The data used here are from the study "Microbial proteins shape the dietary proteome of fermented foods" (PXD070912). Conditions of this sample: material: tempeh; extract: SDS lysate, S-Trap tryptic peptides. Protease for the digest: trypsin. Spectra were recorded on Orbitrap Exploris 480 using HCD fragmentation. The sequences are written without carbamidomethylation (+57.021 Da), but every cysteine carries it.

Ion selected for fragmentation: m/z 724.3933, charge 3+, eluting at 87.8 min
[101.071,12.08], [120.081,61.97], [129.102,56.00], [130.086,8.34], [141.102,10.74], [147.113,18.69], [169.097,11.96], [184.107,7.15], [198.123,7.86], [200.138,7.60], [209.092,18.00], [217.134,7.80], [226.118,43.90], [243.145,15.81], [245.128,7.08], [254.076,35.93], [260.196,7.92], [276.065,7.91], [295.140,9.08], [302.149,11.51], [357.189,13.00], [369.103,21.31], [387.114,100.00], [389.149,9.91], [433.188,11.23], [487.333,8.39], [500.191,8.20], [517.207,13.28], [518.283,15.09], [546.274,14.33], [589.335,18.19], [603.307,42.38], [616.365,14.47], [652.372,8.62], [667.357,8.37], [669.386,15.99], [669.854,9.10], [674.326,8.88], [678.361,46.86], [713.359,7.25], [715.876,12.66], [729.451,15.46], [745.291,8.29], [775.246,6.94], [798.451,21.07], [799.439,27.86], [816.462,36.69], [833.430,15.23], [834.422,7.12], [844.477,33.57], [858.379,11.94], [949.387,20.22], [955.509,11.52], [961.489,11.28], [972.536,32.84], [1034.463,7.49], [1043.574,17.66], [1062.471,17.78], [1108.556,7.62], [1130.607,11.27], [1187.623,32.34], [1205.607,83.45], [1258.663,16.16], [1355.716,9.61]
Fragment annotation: 101.071 = a1+, 120.081 = Imm-F, 129.102 = y1-H2O+, 130.086 = y1-NH3+, 141.102 = int PA-CO, 147.113 = y1+, 169.097 = int PA, 200.138 = a2+, 217.134 = int FP-CO, 226.118 = int PAG, 245.128 = int FP, 260.196 = y2+, 616.365 = y5+, 652.372 = b6-NH3+, 669.386 = b6+, 669.854 = y13-NH3++, 678.361 = y13++, 713.359 = b14-NH3++, 729.451 = y6+, 798.451 = b7-H2O+, 799.439 = b7-NH3+, 816.462 = b7+, 834.422 = b16-NH3++, 844.477 = y7+, 955.509 = y8-NH3+, 972.536 = y8+, 1043.574 = y9+, 1130.607 = y10+, 1187.623 = y11+, 1258.663 = y12+, 1355.716 = y13+
Match: QVKELAFPAGSAQDIENLIK (very strong, 99%)
Molecular formula: C97H159N25O31; Explained intensity: 51%; Bonds covered: 12 of 19; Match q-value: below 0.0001; Precursor neutral mass: 2170.158 Da; Residues whose order the peaks leave open: Q1-A6, E16-L18